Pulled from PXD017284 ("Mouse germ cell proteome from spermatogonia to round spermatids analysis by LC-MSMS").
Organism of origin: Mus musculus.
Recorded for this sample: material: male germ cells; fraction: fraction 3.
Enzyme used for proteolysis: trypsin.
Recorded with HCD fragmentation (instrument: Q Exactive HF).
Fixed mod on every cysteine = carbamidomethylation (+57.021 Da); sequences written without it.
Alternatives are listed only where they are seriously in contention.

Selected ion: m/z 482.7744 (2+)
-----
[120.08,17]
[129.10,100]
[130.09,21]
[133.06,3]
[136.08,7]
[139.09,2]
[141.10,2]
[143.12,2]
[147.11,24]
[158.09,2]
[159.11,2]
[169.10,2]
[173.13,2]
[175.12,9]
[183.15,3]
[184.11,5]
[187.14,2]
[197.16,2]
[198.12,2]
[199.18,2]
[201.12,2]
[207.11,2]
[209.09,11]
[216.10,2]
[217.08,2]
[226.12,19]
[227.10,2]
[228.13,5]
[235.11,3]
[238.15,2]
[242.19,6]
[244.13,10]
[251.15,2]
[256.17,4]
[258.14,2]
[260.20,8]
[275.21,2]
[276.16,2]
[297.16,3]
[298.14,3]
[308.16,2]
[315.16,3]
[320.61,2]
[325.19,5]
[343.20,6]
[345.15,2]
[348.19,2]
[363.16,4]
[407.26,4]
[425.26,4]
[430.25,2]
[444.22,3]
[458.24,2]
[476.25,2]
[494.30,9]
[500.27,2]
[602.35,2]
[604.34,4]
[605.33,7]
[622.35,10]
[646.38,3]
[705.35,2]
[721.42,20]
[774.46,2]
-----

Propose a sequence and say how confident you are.
DKVQSFLK - 99%

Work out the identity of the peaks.
immonium F (120.08) | y1-H2O (129.10) | y1-NH3 (130.09) | y1 (147.11) | internal SF-CO (207.11) | internal QS (216.10) | b2-H2O (226.12) | b2-NH3 (227.10) | internal VQ (228.13) | internal SF (235.11) | y2-H2O (242.19) | b2 (244.13) | y2 (260.20) | internal VQS-H2O (297.16) | internal VQS (315.16) | b3-H2O (325.19) | b3 (343.20) | internal QSF-H2O (345.15) | internal SFL (348.19) | internal QSF (363.16) | y3 (407.26) | y7++ (425.26) | internal QSFL (476.25) | y4 (494.30) | y5-H2O (604.34) | y5-NH3 (605.33) | y5 (622.35) | b6 (705.35) | y6 (721.42)

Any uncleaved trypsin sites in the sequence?
1: after K2.

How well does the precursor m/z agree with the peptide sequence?
Against the calculated m/z of 482.7767, the error is -4.9 ppm.

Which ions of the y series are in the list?
y1, y2, y3, y4, y5, y6 and y7.

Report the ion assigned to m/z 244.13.
m/z: 244.13 | Ion: b2 | Description: the first 2 residues (DK), charge 1+